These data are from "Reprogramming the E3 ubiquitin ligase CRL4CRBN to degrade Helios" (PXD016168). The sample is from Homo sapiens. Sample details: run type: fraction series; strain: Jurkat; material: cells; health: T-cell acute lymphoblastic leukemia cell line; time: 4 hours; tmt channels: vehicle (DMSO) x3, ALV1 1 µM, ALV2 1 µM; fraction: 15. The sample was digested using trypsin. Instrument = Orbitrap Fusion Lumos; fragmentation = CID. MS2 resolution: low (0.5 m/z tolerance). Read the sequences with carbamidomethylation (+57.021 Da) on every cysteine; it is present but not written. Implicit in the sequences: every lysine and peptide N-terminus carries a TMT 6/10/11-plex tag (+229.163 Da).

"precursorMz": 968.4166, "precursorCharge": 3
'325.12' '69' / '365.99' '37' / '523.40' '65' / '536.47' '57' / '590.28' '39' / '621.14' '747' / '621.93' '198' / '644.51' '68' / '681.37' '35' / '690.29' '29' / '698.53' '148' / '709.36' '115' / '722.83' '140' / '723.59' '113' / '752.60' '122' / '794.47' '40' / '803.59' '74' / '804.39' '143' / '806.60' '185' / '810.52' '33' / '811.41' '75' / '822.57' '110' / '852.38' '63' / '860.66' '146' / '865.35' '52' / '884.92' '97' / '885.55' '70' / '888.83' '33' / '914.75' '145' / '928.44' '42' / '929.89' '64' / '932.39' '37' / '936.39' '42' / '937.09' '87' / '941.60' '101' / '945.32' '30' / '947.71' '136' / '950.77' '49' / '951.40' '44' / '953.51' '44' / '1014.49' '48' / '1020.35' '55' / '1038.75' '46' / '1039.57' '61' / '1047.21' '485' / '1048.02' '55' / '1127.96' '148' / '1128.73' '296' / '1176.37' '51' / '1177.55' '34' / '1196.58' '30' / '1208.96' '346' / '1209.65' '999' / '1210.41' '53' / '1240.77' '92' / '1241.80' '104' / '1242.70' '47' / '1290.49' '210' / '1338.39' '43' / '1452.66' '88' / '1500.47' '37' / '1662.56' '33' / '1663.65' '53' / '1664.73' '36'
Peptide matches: unidentified
Neutral mass: 2902.228 Da